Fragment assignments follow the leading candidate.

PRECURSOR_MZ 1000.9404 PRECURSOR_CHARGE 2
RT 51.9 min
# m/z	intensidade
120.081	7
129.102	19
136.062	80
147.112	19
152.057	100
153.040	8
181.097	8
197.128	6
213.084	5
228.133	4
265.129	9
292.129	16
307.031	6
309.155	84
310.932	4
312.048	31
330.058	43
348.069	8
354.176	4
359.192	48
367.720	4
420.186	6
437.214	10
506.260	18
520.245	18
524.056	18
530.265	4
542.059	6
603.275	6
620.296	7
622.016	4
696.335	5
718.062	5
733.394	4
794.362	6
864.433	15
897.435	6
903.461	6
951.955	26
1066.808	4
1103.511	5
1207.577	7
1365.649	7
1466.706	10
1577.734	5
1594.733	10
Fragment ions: 147.112 is y1 +K; 359.192 is y3 +PD; 506.260 is y4 +F; 620.296 is y5 +N; 733.394 is y6 +L; 864.433 is y7 +M; 1207.577 is y10 +SQQ; 1365.649 is y12 +SA; 1466.706 is y13 +T; 1594.733 is y14 +Q; 129.102 is y1-H2O; 603.275 is y5-NH3; 1103.511 is y9-NH3; 1577.734 is y14-NH3; 181.097 is b2-H3PO4; 309.155 is b3-H3PO4; 437.214 is b4-H3PO4; 696.335 is b7-H3PO4; 951.955 is p-H3PO4(2+); 228.133 is internal-LN; 354.176 is internal-PQQ; 120.081 is F immonium
Possible identities:
  T[Phospho]PQQTSASQQMLNFPDK (secure)
Mods: phosphorylation on T1 | Formula: C81H130N23O32PS | Calculated monoisotopic mass: 1999.8711 Da | Share of listed intensity explained: 45% | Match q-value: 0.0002 | Organism: Homo sapiens | Order taken from the database: T1-Q3, S6-A7, S8-Q10, P15-D16

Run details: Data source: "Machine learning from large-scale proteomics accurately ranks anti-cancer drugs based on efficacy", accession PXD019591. Species sampled: Homo sapiens. Conditions of this sample: material: cancer cell line. The digestion used trypsin. Instrument: Q Exactive Plus; fragmentation: HCD.